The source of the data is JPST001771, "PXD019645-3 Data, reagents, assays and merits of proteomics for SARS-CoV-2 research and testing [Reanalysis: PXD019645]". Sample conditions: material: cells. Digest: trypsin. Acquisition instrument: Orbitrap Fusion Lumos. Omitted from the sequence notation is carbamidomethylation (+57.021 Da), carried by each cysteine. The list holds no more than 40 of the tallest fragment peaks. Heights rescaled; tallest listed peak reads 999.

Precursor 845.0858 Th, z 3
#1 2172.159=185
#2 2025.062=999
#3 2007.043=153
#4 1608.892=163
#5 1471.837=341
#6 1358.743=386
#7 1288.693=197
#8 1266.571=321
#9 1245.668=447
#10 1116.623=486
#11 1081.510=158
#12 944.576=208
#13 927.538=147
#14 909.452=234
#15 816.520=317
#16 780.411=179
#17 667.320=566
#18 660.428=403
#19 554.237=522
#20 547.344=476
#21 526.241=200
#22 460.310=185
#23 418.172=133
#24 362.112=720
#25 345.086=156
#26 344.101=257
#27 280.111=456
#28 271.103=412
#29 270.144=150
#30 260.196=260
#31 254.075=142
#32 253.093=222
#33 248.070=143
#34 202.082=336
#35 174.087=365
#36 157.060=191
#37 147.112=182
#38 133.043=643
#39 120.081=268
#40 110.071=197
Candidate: NSCFPTSMHILEGDQGVISSLLK
Confidence in the match: very high
Next best: none found
Calculated monoisotopic mass: 2532.2352 Da | Precursor error: +0.1 ppm | Cleavages seen: 15 of 22 | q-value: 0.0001 | Neutral mass: 2532.236 Da
Marked peaks: {"147.112": "y1", "260.196": "y2", "460.310": "y4", "547.344": "y5", "660.428": "y6", "816.520": "y8", "944.576": "y9", "1116.623": "y11", "1245.668": "y12", "1358.743": "y13", "1471.837": "y14", "1608.892": "y15", "2025.062": "y19", "202.082": "b2", "362.112": "b3", "2007.043": "y19-18", "344.101": "b3-18", "345.086": "b3-17", "174.087": "a2", "248.070": "internal-SC", "554.237": "internal-PTSMH", "667.320": "internal-PTSMHI", "110.071": "immonium H", "120.081": "immonium F", "133.043": "immonium C(cam)"}